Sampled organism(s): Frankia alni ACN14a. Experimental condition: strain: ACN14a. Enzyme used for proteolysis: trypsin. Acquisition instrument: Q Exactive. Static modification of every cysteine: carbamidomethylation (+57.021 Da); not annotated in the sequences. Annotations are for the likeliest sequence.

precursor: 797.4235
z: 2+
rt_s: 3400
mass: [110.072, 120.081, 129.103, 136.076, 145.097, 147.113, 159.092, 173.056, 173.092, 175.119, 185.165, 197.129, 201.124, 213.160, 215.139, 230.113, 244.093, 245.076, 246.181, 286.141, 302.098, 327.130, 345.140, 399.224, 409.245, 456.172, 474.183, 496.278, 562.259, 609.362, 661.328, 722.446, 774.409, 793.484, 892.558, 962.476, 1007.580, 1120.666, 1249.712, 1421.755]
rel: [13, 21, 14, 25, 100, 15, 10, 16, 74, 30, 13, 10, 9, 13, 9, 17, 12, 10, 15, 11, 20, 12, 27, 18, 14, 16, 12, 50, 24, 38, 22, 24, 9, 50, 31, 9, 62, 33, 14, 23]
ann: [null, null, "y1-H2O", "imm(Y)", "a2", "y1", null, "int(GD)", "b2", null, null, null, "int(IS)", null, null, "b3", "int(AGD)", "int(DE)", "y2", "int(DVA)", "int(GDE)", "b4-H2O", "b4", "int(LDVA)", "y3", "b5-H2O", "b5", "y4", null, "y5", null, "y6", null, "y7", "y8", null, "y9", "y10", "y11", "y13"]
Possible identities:
1. TAGDELDVAIISYVK (prob. 99%)
Molecular formula: C71H116N16O25
Matched intensity: 81%
Bond coverage: 13 of 14
Protein's organism: Frankia alni
Probable co-eluting peptide: GTMFIGPTTEVYEGMIVGENSR (3+), giving 175.12: y1 | 562.26: y5 | 661.33: y6 | 774.41: y7 | 962.48: y9